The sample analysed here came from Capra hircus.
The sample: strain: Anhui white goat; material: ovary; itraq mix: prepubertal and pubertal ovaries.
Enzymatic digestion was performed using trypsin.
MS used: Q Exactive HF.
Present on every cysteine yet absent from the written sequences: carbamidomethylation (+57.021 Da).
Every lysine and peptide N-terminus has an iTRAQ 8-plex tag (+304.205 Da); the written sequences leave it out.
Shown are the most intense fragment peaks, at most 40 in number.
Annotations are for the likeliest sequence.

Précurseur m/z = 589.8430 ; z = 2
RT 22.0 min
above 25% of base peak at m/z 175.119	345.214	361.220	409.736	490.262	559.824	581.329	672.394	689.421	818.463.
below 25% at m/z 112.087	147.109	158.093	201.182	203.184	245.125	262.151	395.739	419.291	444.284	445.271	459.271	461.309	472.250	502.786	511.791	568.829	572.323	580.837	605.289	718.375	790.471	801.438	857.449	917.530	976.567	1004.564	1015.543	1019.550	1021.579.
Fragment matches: 175.119 is y1; 262.151 is y2; 361.220 is y3; 490.262 is y4; 605.289 is y5; 718.375 is y6; 461.309 is b1; 689.421 is b3; 818.463 is b4; 409.736 is b4^2; 917.530 is b5; 459.271 is b5^2; 1004.564 is b6; 502.786 is b6^2; 158.093 is y1-17; 245.125 is y2-17; 472.250 is y4-18; 672.394 is b3-17; 801.438 is b4-17; 790.471 is a4; 976.567 is a6; 580.837 is p-18^2; 581.329 is p-17^2; 112.087 is imm(R-17)
Best match: RLDEVSR, 99%
Elemental formula: C42[13C]7H87N16[15N]O16; Calculated mass: 1177.6722 Da; Precursor mass error: -0.6 ppm; Matched intensity: 72%; Protein match: Ribosome-binding protein 1 (RRBP1, A0A452FQ35); Protein positions: 1034-1040; Species: Capra hircus